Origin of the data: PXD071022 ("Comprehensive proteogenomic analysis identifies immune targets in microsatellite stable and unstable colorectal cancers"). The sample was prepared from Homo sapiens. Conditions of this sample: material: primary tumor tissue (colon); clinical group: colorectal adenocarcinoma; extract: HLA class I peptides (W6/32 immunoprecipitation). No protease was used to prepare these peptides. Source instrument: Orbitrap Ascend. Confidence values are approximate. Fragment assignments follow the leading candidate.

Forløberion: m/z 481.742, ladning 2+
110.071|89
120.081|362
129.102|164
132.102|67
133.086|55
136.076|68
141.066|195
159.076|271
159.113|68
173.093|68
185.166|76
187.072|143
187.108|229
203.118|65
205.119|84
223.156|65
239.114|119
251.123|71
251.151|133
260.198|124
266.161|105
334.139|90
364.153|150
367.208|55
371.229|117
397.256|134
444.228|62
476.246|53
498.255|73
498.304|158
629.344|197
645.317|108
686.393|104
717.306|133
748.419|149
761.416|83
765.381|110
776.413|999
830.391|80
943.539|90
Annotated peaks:
mz,ion
132.102,y1 +L
260.198,y2 +K
397.256,y3 +H
498.304,y4 +T
629.344,y5 +M
776.413,y6 +F
187.072,b2 +GE
334.139,b3 +F
444.228,y7-H2O++
159.076,a2
239.114,TH internal
266.161,HK internal
367.208,THK internal
110.071,imm H
120.081,imm F
Rank 1: GEFMTHKL
Match probability: 99%
Mods: none
Monoisotopic mass: 961.4691 Da
Share of listed intensity explained: 54%
Cleavages seen: 6 of 7
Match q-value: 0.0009
Source protein: Caldesmon (CALD1, Q05682)
Protein positions: 496-503